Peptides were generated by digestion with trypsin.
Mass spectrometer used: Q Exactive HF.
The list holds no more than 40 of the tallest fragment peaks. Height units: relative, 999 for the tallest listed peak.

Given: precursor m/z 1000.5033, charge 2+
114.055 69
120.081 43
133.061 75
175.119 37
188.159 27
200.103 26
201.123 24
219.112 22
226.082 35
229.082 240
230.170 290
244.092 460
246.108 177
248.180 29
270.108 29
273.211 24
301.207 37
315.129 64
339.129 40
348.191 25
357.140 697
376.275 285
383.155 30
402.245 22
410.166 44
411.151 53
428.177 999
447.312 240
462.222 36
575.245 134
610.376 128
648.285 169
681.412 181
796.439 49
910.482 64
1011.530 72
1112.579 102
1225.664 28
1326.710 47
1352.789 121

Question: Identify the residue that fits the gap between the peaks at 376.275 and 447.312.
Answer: The interval measures 71.037 and matches alanine (A), residue mass 71.037.

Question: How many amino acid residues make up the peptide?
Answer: 16 residues.

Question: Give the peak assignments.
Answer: b1 114.055; imm F 120.081; QA internal 200.103; VT internal 201.123; AF internal 219.112; b2 229.082; tag ion 230.170; DQ internal 244.092; DQA internal 315.129; b3-H2O 339.129; FVT internal 348.191; b3 357.140; y1 376.275; b4-H2O 410.166; b4-NH3 411.151; b4 428.177; y2 447.312; b5 575.245; y3 610.376; y4 681.412; y5 796.439; y6 910.482; y7 1011.530; y8 1112.579; y9 1225.664; y10 1326.710

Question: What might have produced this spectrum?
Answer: (ac)-ADQAFVTLTTNDAYAK(tmt)
Chance of being right: 99%